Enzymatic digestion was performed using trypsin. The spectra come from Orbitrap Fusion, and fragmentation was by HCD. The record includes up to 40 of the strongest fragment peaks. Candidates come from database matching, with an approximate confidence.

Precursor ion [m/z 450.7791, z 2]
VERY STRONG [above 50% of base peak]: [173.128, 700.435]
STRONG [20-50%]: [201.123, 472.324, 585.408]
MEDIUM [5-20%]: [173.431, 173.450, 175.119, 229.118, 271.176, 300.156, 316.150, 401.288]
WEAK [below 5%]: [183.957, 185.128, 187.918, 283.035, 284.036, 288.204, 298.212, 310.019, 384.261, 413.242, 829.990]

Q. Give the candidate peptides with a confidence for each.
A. SLDIALLR
Estimated confidence: secure

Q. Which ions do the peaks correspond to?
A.
173.128  a2+
700.435  y6+
585.408  y5+
472.324  y4+
201.123  b2+
175.119  y1+
316.150  b3+
300.156  internal DIA
229.118  internal LD
271.176  y2-NH3+
401.288  y3+
413.242  internal LDIA
185.128  internal IA
288.204  y2+
298.212  internal IAL
384.261  y3-NH3+

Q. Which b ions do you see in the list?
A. b2 and b3.

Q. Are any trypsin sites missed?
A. Zero.

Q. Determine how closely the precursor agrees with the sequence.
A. -0.4 ppm, based on a calculated m/z of 450.7793.